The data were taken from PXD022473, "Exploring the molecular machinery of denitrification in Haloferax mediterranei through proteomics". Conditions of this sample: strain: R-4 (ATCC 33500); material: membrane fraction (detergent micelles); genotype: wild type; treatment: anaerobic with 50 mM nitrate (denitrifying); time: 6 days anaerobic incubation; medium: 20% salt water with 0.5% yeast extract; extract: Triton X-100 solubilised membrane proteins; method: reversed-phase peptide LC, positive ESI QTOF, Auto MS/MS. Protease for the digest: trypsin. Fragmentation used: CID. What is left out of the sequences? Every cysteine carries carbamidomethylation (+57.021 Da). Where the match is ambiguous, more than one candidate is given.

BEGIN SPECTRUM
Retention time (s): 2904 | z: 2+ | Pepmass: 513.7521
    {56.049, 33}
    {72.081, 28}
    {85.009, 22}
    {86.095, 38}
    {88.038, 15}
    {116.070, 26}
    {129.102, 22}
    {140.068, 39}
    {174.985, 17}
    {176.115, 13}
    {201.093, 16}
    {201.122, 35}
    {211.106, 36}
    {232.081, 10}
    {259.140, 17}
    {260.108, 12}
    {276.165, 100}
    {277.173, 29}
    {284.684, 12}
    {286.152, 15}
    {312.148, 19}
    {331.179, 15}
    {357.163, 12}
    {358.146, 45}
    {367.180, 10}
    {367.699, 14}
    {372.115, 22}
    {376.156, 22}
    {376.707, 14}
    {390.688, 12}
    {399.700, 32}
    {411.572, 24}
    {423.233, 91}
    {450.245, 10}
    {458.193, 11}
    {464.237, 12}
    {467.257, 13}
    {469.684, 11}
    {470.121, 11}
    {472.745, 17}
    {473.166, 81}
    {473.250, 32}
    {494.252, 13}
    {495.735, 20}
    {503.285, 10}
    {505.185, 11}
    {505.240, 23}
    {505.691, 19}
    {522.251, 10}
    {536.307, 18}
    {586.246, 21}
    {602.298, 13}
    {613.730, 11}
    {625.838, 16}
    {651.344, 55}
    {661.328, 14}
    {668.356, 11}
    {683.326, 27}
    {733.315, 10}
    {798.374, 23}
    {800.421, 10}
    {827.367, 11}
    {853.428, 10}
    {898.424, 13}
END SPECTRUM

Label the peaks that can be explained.
276.165 y2 +TR, 423.233 y3 +F, 651.344 y5 +DL, 798.374 y6 +M(ox), 399.700 y6++, 376.156 b3 +EVM(ox), 259.140 y2-NH3, 390.688 y6-H2O++, 211.106 b2-H2O, 358.146 b3-H2O, 473.166 b4-H2O, 586.246 b5-H2O, 733.315 b6-H2O, 201.122 a2, 505.240 precursor-NH3++, 72.081 imm V, 86.095 imm L/I, 88.038 imm D

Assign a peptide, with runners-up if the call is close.
EVM(ox)DLFTR, highly likely, 95%

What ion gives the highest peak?
Identity of m/z 276.165: y2 - the last 2 residues (TR), charge 1+.

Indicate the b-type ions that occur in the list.
b3.